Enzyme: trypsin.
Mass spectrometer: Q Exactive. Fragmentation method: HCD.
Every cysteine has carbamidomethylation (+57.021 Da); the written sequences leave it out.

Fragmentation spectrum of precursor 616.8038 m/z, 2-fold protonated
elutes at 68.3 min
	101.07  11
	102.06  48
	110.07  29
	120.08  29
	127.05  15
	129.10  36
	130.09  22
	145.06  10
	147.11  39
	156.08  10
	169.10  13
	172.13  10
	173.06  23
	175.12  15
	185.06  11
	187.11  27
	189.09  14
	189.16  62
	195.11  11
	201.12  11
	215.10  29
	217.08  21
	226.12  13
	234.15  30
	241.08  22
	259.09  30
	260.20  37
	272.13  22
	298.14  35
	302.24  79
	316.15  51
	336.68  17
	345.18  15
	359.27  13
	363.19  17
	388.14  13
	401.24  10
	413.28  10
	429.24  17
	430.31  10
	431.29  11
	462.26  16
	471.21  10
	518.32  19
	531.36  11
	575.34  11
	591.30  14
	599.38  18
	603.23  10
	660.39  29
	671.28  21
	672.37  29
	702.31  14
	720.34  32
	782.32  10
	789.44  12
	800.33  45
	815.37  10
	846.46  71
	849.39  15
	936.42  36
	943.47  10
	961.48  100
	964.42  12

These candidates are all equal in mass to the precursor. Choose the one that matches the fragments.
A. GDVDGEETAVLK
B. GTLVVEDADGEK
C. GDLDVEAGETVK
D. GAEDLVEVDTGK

Option A. Matching the b and y ions to the spectrum gives 11 for A, 1 for B, 2 for C and 1 for D.

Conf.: very high
Peak assignments: 961.48 = y9, 846.46 = y8, 102.06 = E immonium, 147.11 = y1, 260.20 = y2, 129.10 = y1-H2O, 660.39 = y6, 173.06 = b2, 130.09 = y1-NH3, 272.13 = b3, 359.27 = y3, 789.44 = y7, 531.36 = y5, 943.47 = y9-H2O, 413.28 = y4-NH3, 430.31 = y4, 145.06 = a2
Likely also present: TMHTAEELSEEEVESK (3+, m/z 616.94): 234.15 = y2, 363.19 = y3, 462.26 = y4, 591.30 = y5, 671.28 = b6, 720.34 = y6, 800.33 = b7, 849.39 = y7, 936.42 = y8